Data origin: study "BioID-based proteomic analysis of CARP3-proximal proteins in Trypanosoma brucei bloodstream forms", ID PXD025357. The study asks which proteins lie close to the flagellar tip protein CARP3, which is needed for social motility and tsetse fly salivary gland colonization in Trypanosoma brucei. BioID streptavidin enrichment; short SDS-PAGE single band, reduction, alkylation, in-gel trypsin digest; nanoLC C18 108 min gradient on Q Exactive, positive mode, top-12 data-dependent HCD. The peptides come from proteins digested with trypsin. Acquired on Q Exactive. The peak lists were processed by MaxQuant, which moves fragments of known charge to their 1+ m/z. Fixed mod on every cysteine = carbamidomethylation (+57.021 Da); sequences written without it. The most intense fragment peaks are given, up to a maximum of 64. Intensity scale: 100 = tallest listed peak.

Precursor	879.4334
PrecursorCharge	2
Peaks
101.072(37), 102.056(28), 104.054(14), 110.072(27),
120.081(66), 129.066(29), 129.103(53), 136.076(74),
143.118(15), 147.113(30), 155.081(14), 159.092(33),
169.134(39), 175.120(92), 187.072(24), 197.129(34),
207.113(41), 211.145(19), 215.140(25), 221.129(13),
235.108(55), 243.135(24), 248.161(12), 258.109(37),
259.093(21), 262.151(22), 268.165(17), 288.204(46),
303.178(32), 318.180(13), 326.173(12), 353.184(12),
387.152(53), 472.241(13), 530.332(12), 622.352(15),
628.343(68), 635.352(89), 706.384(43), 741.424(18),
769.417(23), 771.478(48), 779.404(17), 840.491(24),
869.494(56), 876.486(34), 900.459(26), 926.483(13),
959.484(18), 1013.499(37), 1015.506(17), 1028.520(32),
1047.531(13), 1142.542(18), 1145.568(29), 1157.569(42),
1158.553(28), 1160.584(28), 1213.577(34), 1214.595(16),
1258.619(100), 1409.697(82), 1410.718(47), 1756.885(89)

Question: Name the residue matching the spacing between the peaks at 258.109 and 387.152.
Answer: A gap of 129.043 fits glutamate (E), residue mass 129.043.

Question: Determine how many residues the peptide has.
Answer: The peptide has 15 residues.

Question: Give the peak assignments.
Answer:
m/z 147.113: y1 +K
m/z 248.161: y2 +T
m/z 622.352: y5 +NFI
m/z 769.417: y6 +F
m/z 900.459: y7 +M
m/z 1028.520: y8 +Q
m/z 1157.569: y9 +E
m/z 1258.619: y10 +T
m/z 129.066: b2 +AG
m/z 258.109: b3 +E
m/z 387.152: b4 +E
m/z 129.103: y1-H2O
m/z 101.072: a2
m/z 472.241: ITEQ internal
m/z 102.056: imm. E
m/z 104.054: imm. M
m/z 120.081: imm. F

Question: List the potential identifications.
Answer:
  AGEEITEQMFNFITK | 0.90